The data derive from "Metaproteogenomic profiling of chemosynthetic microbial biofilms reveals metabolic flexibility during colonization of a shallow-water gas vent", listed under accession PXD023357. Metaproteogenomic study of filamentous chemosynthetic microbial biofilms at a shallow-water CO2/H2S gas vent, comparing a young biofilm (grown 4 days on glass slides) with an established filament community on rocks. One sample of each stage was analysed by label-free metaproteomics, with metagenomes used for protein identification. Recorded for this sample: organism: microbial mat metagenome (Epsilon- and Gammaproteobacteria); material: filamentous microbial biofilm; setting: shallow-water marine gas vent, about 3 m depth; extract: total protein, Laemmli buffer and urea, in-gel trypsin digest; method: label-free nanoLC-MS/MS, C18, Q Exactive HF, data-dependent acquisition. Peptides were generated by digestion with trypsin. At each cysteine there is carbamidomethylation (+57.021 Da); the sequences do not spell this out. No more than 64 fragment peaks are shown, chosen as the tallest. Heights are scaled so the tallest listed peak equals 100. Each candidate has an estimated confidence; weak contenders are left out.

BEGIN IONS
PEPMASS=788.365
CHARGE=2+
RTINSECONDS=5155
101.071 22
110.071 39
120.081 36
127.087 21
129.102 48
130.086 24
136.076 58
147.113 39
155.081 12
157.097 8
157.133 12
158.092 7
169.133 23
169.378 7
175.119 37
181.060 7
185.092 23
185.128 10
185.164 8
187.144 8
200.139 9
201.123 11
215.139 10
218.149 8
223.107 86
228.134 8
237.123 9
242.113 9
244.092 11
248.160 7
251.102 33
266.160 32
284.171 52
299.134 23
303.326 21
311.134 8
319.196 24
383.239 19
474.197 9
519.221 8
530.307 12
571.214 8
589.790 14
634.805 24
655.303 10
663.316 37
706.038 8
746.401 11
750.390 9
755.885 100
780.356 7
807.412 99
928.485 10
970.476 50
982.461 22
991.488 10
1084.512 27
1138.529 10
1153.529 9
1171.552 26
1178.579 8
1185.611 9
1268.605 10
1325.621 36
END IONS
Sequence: SYGPSNYGGYFVHK
Estimated probability: 0.99
Other contenders: none
Modifications: none | Calculated monoisotopic mass: 1574.7154 Da | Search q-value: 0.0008
Fragment ions: 807.412 y7, 223.107 a2, 136.076 Y immonium, 284.171 y2, 970.476 y8, 129.102 y1-18, 147.113 y1, 110.071 H immonium, 663.316 y12^2, 1325.621 y12, 120.081 F immonium, 251.102 b2, 266.160 y2-18, 1084.512 y9, 1171.552 y10, 130.086 y1-17, 634.805 y11^2, 185.092 int(PS), 299.134 int(PSN), 127.087 int(GP-28), 383.239 y3, 530.307 y4, 155.081 int(GP), 1268.605 y11, 242.113 int(GPS), 1153.529 y10-18, 750.390 y6, 474.197 b5-18, 157.097 int(PS-28), 519.221 int(PSNYG)